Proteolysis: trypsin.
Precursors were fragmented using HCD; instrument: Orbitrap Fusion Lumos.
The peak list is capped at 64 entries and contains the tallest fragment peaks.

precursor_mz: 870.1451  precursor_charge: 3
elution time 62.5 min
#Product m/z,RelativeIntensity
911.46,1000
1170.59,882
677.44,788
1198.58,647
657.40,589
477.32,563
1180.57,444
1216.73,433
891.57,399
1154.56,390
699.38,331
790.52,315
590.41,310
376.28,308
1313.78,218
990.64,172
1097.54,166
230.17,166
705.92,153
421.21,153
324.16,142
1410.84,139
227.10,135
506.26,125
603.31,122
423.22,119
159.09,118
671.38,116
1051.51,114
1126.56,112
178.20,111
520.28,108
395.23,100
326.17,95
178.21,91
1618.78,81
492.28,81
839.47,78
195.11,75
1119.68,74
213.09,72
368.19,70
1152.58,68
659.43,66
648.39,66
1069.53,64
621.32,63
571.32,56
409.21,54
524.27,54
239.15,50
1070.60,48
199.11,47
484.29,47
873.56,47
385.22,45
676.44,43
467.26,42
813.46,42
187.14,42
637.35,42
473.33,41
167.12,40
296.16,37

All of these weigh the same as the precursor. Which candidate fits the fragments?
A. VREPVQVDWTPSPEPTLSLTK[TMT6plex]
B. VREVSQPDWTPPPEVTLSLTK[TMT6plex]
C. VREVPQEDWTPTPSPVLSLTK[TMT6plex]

The answer is B. Compare the matched b and y ions: 7 for A, 21 for B and 7 for C.

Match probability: 0.99
What each peak is: immonium W 159.09; internal PP-CO 167.12; internal PP 195.11; internal TP 199.11; internal PD 213.09; internal PE 227.10; whole tag 230.17; b2-NH3 239.15; internal TPP 296.16; internal PPE 324.16; internal PEV 326.17; b3-NH3 368.19; y1 376.28; b3 385.22; internal PPPE 421.21; internal PPEV 423.22; b4-NH3 467.26; y2 477.32; b4 484.29; internal PPPEV 520.28; internal PPEVT 524.27; b5 571.32; y3 590.41; internal PPPEVT 621.32; internal PPEVTL 637.35; y10-H2O++ 648.39; y10++ 657.40; y4-H2O 659.43; a6 671.38; y4 677.44; b6 699.38; y11++ 705.92; y5 790.52; y6-H2O 873.56; y6 891.57; b8 911.46; y7 990.64; b9 1097.54; y8 1119.68; a10 1170.59; b10-H2O 1180.57; b10 1198.58; y9 1216.73; y10 1313.78; y11 1410.84; b14 1618.78